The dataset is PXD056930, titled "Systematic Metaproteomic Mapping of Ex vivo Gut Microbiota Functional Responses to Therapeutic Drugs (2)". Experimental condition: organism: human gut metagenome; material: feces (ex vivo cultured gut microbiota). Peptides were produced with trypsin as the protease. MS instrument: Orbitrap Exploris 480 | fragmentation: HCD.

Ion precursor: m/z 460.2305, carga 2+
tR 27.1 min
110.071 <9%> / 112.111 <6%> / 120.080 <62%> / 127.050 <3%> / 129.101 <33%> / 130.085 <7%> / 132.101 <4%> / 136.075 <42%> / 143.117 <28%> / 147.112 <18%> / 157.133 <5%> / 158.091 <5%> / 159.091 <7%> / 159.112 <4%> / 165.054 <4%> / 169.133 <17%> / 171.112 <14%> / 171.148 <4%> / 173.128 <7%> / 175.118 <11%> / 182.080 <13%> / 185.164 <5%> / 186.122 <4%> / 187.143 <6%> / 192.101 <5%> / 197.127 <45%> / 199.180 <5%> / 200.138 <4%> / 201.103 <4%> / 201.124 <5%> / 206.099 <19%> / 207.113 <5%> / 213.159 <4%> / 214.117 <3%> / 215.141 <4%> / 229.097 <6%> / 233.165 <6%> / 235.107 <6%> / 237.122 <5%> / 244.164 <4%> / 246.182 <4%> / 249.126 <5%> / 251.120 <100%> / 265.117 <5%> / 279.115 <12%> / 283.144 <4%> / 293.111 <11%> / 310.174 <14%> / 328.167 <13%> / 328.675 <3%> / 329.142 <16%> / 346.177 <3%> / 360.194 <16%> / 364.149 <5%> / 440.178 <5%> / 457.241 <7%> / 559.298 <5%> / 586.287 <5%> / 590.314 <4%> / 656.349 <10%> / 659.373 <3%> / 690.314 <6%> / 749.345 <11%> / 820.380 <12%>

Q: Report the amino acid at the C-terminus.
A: K, that is, lysine.

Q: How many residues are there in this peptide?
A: The peptide has 7 residues.

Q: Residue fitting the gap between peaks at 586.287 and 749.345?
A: The spacing comes out at 163.058. That corresponds to tyrosine (Y), residue mass 163.063.

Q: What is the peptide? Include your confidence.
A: VAYEFYK, probability 99%

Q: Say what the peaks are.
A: 147.112 (y1) | 310.174 (y2) | 457.241 (y3) | 586.287 (y4) | 749.345 (y5) | 820.380 (y6) | 171.112 (b2) | 129.101 (y1-H2O) | 130.085 (y1-NH3) | 143.117 (a2) | 364.149 (int AYE) | 440.178 (int YEF) | 120.080 (immonium F) | 136.075 (immonium Y)

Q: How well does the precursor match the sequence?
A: With a calculated m/z of 460.2316, the error comes to -2.5 ppm.

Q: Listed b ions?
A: b2.

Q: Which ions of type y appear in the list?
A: y1, y2, y3, y4, y5 and y6.